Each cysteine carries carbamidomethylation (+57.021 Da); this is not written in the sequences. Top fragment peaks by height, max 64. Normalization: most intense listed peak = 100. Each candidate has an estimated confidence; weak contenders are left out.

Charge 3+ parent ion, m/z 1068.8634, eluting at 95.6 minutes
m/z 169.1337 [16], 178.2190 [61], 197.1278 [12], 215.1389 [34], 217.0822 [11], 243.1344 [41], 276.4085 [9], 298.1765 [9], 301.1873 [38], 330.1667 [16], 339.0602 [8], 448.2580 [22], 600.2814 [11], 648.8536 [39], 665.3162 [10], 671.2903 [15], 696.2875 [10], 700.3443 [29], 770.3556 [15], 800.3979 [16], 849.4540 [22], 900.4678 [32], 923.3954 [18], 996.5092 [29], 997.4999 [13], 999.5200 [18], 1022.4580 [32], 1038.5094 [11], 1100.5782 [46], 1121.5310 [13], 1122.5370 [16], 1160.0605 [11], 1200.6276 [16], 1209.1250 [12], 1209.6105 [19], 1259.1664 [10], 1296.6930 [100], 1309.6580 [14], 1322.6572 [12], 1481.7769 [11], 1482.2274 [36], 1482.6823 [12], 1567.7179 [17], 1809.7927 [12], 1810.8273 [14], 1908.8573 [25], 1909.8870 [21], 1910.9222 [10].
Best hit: LESEETVVLEAHDANGDVPVTVTVHDFPGK
Confidence: probable, 90%
Not ruled out: none
Modifications: none; Backbone bonds with an ion: 12 of 29; Observed mass: 3203.568 Da; Order not fixed by the main ion series: L1-E2, E4-V7, V8-E10, A11-D17, P19-V20, T23-V24, H25-D26, P28-K30
Labelled peaks: [(169.1337, "int(VP-28)"), (197.1278, "int(VP)"), (215.1389, "a2"), (217.0822, "int(ES)"), (243.1344, "b2"), (298.1765, "int(PVT)"), (301.1873, "y3"), (330.1667, "b3"), (448.2580, "y4"), (648.8536, "y12^2"), (671.2903, "b6-18"), (700.3443, "y6"), (770.3556, "b7-18"), (900.4678, "y8"), (999.5200, "y9"), (1038.5094, "y20^2"), (1100.5782, "y10"), (1209.1250, "y23^2"), (1296.6930, "y12"), (1809.7927, "b17"), (1908.8573, "b18")]

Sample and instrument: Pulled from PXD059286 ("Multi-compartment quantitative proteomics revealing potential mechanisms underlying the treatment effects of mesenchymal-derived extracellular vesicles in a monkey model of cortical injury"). Material from Macaca mulatta was analysed. The sample: material: depleted plasma; health: cortical injury of primary motor cortex; time: 14 days after injury (before second infusion). Digestion enzyme: trypsin. Precursors were fragmented using HCD; instrument: Orbitrap Fusion Lumos.